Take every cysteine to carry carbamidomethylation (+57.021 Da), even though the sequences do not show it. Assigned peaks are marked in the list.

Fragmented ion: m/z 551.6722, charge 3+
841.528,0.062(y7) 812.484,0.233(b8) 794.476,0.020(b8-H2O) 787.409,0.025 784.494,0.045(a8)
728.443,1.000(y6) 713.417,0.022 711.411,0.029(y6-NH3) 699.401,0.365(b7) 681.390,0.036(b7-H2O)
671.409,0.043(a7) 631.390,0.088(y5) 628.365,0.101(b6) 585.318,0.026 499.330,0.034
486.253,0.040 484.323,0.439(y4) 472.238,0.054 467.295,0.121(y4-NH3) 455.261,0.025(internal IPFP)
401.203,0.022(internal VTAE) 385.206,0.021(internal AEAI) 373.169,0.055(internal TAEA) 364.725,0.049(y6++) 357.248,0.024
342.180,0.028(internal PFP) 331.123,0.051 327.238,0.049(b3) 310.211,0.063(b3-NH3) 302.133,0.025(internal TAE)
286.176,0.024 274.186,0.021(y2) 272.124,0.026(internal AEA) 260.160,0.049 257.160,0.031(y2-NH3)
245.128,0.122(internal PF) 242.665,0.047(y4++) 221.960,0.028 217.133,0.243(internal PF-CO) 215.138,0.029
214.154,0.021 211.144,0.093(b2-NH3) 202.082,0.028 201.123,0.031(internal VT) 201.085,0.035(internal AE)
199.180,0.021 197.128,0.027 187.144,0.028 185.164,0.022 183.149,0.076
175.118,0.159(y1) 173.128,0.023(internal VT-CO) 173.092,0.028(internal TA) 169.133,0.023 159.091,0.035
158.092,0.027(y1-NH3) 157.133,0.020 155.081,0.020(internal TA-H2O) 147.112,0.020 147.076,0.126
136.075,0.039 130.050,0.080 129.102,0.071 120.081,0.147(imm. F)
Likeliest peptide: KVVTAEAIIPFPLVR
Chance of being right: 99%
Modified residues: none | Chemical formula: C79H133N19O19 | Precursor error: -4.7 ppm | Intensity explained: 79% | Precursor neutral mass: 1651.995 Da | Order not fixed by the main ion series: K1-V3, T4-E6, P12-L13

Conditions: The biological source of the sample is Mus musculus. The sample: material: male germ cells; fraction: fraction 5. The enzyme used for digestion was trypsin. The spectra come from Q Exactive HF, and fragmentation was by HCD.